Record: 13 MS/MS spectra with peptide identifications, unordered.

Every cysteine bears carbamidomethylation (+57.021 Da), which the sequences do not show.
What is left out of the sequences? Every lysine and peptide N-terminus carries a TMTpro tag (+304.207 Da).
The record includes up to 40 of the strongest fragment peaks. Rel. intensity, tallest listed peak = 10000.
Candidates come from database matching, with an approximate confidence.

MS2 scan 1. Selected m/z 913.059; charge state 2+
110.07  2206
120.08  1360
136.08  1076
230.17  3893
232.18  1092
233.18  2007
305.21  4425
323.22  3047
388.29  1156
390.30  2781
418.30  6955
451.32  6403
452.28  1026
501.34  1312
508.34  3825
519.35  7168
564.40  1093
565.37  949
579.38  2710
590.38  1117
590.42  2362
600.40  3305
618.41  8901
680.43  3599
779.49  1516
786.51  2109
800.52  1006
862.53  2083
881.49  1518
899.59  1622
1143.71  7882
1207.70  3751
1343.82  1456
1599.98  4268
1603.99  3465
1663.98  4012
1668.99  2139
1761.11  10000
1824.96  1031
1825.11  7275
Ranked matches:
1) ITVPALM[Oxidation]VTAGK 0.99
Calculated mass: 1824.1040 Da
Protein match: Bifunctional epoxide hydrolase 2-like isoform X1 (LOC103057778, A0A9F5IYT5)
Position in protein: 163-174
Observed mass: 1824.103 Da
Assignments: 305.21 [tag ion], 390.30 [a1], 418.30 [b1], 451.32 [y1], 501.34 [b2-H2O], 508.34 [y2], 519.35 [b2], 579.38 [y3], 590.42 [a3], 600.40 [b3-H2O], 618.41 [b3], 680.43 [y4], 779.49 [y5], 786.51 [b5], 862.53 [y6-CH4SO], 899.59 [b6], 1143.71 [y9-CH4SO], 1207.70 [y9], 1343.82 [y11-CH4SO], 1825.11 [precursor]

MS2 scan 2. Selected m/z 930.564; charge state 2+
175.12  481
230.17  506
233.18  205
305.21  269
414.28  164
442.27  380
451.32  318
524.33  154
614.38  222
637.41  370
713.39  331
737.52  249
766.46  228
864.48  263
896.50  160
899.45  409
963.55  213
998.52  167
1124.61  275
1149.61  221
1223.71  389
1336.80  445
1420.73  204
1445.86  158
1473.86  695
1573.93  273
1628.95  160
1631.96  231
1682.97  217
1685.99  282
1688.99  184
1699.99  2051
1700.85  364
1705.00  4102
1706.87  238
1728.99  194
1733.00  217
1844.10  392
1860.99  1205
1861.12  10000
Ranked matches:
1) KVEEEIHVIR 0.90
Calculated mass: 1859.1126 Da
Protein match: Plectin isoform X1 (LOC103048428, A0A9F3QTW4)
Position in protein: 1449-1458
Observed mass: 1859.113 Da
Assignments: 175.12 [y1], 305.21 [tag ion], 524.33 [y4], 637.41 [y5], 737.52 [b1], 766.46 [y6], 1223.71 [b5], 1336.80 [b6], 1445.86 [a7], 1473.86 [b7]

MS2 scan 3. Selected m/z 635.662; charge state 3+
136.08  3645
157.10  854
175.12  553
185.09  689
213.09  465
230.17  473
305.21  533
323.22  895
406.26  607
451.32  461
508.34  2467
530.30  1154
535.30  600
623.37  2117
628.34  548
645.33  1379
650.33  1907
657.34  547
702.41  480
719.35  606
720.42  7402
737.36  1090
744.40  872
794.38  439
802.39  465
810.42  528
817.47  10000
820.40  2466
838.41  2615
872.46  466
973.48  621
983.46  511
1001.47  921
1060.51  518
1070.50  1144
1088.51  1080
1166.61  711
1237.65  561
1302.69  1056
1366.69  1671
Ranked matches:
1) TEDSTYSPPDGK 0.99
Calculated mass: 1903.9660 Da
Protein match: Cell surface glycoprotein MUC18 (MCAM, A0A9F2WK63)
Position in protein: 259-270
Observed mass: 1903.964 Da
Assignments: 136.08 [immonium Y], 157.10 [internal SP-CO], 185.09 [internal SP], 213.09 [internal PD], 305.21 [tag ion], 406.26 [b1], 451.32 [y1], 508.34 [y2], 535.30 [b2], 623.37 [y3], 650.33 [b3], 702.41 [y4-H2O], 719.35 [b4-H2O], 720.42 [y4], 737.36 [b4], 810.42 [a5], 817.47 [y5], 820.40 [b5-H2O], 838.41 [b5], 973.48 [a6], 983.46 [b6-H2O], 1001.47 [b6], 1060.51 [a7], 1070.50 [b7-H2O], 1088.51 [b7], 1237.65 [y9-H2O]

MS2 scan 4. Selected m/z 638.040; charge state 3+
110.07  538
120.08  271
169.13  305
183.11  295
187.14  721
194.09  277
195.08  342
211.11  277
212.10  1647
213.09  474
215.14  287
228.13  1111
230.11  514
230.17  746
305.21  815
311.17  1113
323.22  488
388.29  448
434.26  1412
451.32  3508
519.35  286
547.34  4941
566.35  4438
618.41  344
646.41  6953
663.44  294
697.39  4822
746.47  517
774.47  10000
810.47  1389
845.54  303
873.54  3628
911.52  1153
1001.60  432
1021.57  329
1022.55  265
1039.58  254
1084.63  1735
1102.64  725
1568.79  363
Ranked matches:
1) ELVQVQTLMDK 0.99
Calculated mass: 1911.0996 Da
Protein match: Early endosome antigen 1 (EEA1, A0A9F5MV58)
Position in protein: 292-302
Observed mass: 1911.098 Da
Assignments: 187.14 [internal TL-CO], 212.10 [internal QT-H2O], 215.14 [internal TL], 228.13 [internal VQ], 230.11 [internal QT], 305.21 [tag ion], 434.26 [b1], 451.32 [y1], 519.35 [a2], 547.34 [b2], 566.35 [y2], 618.41 [a3], 646.41 [b3], 697.39 [y3], 746.47 [a4], 774.47 [b4], 810.47 [y4], 845.54 [a5], 873.54 [b5], 911.52 [y5], 1001.60 [b6], 1021.57 [y6-H2O], 1022.55 [y6-NH3], 1039.58 [y6], 1084.63 [b7-H2O], 1102.64 [b7]

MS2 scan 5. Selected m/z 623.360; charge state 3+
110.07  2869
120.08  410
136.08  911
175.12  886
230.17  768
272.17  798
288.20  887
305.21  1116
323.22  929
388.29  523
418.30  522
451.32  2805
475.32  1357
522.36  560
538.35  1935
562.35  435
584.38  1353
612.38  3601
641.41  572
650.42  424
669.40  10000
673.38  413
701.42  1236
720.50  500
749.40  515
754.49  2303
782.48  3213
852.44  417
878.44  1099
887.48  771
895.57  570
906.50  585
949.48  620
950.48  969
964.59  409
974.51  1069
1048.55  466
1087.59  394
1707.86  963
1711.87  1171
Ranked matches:
1) EISDEAVVAAQK 0.90
Calculated mass: 1867.0548 Da
Protein match: NADP-retinol dehydrogenase (RDH10, A0A9F5IHQ3)
Position in protein: 86-97
Observed mass: 1867.058 Da
Assignments: 305.21 [tag ion], 451.32 [y1], 562.35 [y2-NH3], 650.42 [y3], 749.40 [b4], 878.44 [b5], 949.48 [b6], 1048.55 [b7]

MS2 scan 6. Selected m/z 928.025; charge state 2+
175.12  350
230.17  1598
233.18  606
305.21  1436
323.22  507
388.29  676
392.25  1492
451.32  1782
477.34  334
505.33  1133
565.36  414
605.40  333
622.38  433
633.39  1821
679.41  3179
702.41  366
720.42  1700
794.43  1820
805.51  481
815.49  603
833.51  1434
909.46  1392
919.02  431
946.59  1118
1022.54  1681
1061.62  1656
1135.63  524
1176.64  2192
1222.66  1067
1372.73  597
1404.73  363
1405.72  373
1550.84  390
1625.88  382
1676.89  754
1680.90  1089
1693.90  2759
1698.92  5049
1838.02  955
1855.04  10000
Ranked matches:
1) SLQSILDDGGNK 0.99
Calculated mass: 1854.0344 Da
Protein match: Inactive serine/threonine-protein kinase VRK3 isoform X1 (VRK3, A0A9F2R6F6)
Position in protein: 226-237
Observed mass: 1854.035 Da
Assignments: 305.21 [tag ion], 392.25 [b1], 451.32 [y1], 477.34 [a2], 505.33 [b2], 565.36 [y2], 605.40 [a3], 622.38 [y3], 633.39 [b3], 679.41 [y4], 702.41 [b4-H2O], 720.42 [b4], 794.43 [y5], 805.51 [a5], 815.49 [b5-H2O], 833.51 [b5], 909.46 [y6], 919.02 [precursor-H2O²⁺], 946.59 [b6], 1022.54 [y7], 1061.62 [b7], 1135.63 [y8], 1176.64 [b8], 1222.66 [y9], 1404.73 [b11], 1855.04 [precursor]

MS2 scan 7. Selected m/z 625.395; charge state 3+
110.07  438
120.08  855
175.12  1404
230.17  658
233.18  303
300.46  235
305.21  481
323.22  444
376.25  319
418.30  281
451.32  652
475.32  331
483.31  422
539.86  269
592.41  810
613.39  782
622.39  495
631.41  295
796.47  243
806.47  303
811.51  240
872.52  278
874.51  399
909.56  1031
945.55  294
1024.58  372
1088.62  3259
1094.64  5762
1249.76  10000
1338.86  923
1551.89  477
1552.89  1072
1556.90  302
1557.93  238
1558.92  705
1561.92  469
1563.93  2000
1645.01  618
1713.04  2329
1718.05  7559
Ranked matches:
1) LKDIFLFITR 0.90
Calculated mass: 1873.1686 Da
Protein match: Sister chromatid cohesion protein PDS5 homolog A isoform X1 (PDS5A, A0A9F2N4X6)
Position in protein: 67-76
Observed mass: 1873.163 Da
Assignments: 120.08 [immonium F], 175.12 [y1], 305.21 [tag ion], 418.30 [b1], 483.31 [b3²⁺], 539.86 [b4²⁺], 613.39 [b5²⁺], 796.47 [y6], 909.56 [y7], 1024.58 [y8], 1338.86 [b6]

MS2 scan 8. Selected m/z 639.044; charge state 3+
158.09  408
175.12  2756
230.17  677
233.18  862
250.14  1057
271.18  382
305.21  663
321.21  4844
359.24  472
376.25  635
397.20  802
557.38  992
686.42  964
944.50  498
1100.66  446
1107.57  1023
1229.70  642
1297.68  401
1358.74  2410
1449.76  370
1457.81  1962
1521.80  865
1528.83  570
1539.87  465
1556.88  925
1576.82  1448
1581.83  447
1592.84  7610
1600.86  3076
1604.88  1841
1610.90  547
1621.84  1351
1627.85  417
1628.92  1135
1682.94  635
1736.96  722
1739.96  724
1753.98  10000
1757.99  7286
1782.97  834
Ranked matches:
1) AKYEEEVVALR 0.99
Calculated mass: 1914.1072 Da
Protein match: Nestin (NES, A0A9F2R6X5)
Position in protein: 59-69
Observed mass: 1914.110 Da
Assignments: 158.09 [y1-NH3], 175.12 [y1], 271.18 [y2-NH3], 305.21 [tag ion], 359.24 [y3], 376.25 [b1], 557.38 [y5], 686.42 [y6], 944.50 [y8], 1100.66 [b4], 1107.57 [y9], 1229.70 [b5], 1358.74 [b6], 1457.81 [b7], 1539.87 [y10], 1556.88 [b8], 1610.90 [b9-NH3]

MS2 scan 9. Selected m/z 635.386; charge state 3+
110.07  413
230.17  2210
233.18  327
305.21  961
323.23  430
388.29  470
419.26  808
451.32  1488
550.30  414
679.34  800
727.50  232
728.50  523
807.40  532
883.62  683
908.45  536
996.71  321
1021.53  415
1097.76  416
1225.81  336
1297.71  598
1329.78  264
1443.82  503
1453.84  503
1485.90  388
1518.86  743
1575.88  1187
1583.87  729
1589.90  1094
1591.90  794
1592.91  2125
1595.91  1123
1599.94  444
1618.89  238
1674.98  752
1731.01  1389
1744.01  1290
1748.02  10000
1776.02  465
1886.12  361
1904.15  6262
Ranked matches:
1) NMERWKK 0.90
Calculated mass: 1903.1284 Da
Protein match: Protein lin-37 homolog isoform X1 (LIN37, A0A9F2WEH6)
Position in protein: 213-219
Observed mass: 1903.136 Da
Assignments: 305.21 [tag ion], 419.26 [b1], 451.32 [y1], 550.30 [b2], 679.34 [b3], 883.62 [y2], 1021.53 [b5], 1225.81 [y4], 1453.84 [b6], 1485.90 [y6], 1904.15 [precursor]

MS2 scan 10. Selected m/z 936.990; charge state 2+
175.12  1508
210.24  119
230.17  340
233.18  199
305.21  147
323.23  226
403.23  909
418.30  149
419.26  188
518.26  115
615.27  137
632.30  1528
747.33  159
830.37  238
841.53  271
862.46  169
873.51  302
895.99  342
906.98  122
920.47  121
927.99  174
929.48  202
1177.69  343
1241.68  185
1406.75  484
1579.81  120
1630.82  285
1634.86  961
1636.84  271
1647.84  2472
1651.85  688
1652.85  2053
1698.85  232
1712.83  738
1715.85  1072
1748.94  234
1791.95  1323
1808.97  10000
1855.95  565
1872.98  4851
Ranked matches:
1) NQM[Oxidation]KDNDLDR 0.90
Calculated mass: 1871.9657 Da
Protein match: Laminin subunit gamma-1 (LAMC1, A0A9F2N4C2)
Position in protein: 1533-1542
Observed mass: 1871.965 Da
Assignments: 175.12 [y1], 305.21 [tag ion], 403.23 [y3], 419.26 [b1], 518.26 [y4], 615.27 [y5-NH3], 632.30 [y5], 747.33 [y6], 927.99 [precursor-H2O²⁺], 1177.69 [b5-CH4SO], 1241.68 [b5], 1406.75 [b7-CH4SO], 1634.86 [b9-CH4SO], 1698.85 [b9], 1872.98 [precursor]

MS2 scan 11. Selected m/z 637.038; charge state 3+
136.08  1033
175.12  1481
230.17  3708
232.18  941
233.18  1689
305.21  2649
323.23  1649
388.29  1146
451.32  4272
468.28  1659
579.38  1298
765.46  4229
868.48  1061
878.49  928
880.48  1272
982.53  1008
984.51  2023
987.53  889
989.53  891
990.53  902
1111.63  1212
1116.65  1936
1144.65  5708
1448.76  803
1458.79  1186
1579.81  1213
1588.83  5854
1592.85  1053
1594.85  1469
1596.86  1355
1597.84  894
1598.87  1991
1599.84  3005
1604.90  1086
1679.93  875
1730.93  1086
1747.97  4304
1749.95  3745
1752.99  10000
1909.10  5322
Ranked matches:
1) YKEDWQK 0.99
Calculated mass: 1908.0927 Da
Protein match: Nebulin-related-anchoring protein-like (LOC103055167, A0A9F2RCD1)
Position in protein: 542-548
Observed mass: 1908.092 Da
Assignments: 136.08 [immonium Y], 305.21 [tag ion], 451.32 [y1], 468.28 [b1], 579.38 [y2], 765.46 [y3], 880.48 [y4], 1116.65 [a4], 1144.65 [b4], 1458.79 [b6], 1909.10 [precursor]

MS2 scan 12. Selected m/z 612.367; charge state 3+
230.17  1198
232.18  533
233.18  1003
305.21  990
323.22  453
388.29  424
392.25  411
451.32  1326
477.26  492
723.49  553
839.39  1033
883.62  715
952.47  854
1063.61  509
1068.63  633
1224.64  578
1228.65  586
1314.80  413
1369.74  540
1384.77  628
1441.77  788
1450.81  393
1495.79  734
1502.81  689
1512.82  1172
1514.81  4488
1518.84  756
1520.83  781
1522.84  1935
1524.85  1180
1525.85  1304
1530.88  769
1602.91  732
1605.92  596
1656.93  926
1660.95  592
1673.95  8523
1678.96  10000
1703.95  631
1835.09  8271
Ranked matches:
1) SECSAIKK 0.90
Calculated mass: 1834.0804 Da
Protein match: [histone H3]-lysine(4) N-trimethyltransferase (SMYD1, A0A9F2WFV7)
Position in protein: 83-90
Observed mass: 1834.079 Da
Assignments: 305.21 [tag ion], 392.25 [b1], 451.32 [y1], 839.39 [b5], 883.62 [y2], 952.47 [b6], 1314.80 [y6], 1384.77 [b7], 1835.09 [precursor]

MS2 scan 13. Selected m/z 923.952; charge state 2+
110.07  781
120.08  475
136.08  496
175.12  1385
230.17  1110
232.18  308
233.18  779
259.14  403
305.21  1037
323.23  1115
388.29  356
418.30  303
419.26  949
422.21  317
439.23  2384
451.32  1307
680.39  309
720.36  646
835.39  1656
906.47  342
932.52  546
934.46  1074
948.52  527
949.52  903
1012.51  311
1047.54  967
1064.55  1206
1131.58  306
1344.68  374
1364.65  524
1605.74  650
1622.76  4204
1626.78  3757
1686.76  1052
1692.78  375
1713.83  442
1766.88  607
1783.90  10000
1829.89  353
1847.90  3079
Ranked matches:
1) NWDDVLM[Oxidation]VDYTR 0.99
Calculated mass: 1845.8892 Da
Protein match: Protein flightless-1 homolog (FLII, A0A9F2KWC3)
Position in protein: 805-816
Observed mass: 1845.889 Da
Assignments: 136.08 [immonium Y], 175.12 [y1], 259.14 [y2-NH3], 305.21 [tag ion], 419.26 [b1], 422.21 [y3-NH3], 439.23 [y3], 720.36 [b3], 835.39 [b4], 906.47 [a5], 934.46 [b5], 948.52 [y8-CH4SO], 1012.51 [y8], 1047.54 [b6], 1344.68 [b9-CH4SO], 1364.65 [y11-CH4SO]

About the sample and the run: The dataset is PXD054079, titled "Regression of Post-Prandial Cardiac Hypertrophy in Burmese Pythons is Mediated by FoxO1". Sample organism: Python bivittatus. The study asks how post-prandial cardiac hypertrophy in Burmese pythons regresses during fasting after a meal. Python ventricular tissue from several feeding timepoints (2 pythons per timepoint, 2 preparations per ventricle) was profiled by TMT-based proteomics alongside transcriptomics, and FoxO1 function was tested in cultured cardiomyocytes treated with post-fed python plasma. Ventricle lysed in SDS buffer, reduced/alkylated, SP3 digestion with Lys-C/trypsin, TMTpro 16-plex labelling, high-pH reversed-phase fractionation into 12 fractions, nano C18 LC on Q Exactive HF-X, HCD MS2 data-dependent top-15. Proteins were subjected to digestion with trypsin. Tandem mass spectra were obtained on Q Exactive HF-X. Note that fragments of known charge are reported as if singly charged.